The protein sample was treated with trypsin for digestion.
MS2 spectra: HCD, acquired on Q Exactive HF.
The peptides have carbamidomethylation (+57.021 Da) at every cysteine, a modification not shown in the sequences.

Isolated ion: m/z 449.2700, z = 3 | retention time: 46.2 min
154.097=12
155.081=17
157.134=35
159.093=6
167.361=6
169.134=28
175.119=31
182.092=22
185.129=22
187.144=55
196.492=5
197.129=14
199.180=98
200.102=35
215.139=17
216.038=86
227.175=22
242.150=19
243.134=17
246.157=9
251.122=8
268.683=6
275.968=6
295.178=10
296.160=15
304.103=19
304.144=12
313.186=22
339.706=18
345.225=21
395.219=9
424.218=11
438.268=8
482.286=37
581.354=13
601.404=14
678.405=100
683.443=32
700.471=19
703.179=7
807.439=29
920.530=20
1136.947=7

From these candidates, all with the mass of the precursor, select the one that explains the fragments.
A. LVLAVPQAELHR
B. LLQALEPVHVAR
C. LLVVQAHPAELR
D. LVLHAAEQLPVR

B, that is, LLQALEPVHVAR.

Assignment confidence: very high
Peak assignments: 175.119 is y(1); 246.157 is y(2); 345.225 is y(3); 482.286 is y(4); 581.354 is y(5); 678.405 is y(6); 339.706 is y(6)^2; 920.530 is y(8); 227.175 is b(2); 395.219 is y(7)-H2O^2; 199.180 is a(2); 157.134 is int. AL-CO; 169.134 is int. PV-CO; 185.129 is int. AL; 197.129 is int. PV; 200.102 is int. QA; 215.139 is int. LE-CO; 242.150 is int. LQ; 243.134 is int. LE; 313.186 is int. LQA